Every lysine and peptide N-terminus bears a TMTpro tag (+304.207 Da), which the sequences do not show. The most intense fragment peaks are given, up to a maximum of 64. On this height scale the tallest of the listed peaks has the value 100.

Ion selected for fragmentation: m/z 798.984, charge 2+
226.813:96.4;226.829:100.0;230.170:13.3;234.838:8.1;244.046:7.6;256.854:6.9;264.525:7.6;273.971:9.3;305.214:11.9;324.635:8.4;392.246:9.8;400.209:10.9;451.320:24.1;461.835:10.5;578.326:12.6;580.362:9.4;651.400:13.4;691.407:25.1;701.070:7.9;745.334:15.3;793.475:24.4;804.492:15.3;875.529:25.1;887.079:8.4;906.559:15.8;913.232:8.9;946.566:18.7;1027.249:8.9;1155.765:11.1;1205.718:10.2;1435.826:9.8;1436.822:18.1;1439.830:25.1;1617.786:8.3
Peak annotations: 451.320 y1 +K; 580.362 y2 +E; 651.400 y3 +A; 793.475 y5 +AA; 906.559 y6 +L; 1205.718 y8 +WL; 392.246 b1 +S; 578.326 b2 +W; 691.407 b3 +L; 804.492 b4 +L; 875.529 b5 +A; 946.566 b6 +A; 305.214 intact tag
Leading candidate: SWLLAAAEK (99%)
PTMs: only the fixed ones
Formula: C62[13C]14H123N13[15N]4O19
Calculated mass: 1595.9532 Da
Intensity explained: 35%
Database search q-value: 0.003
Specificity: one end was not made by the enzyme

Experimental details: The protein sample was treated with trypsin for digestion. Instrument used: Orbitrap Fusion Lumos.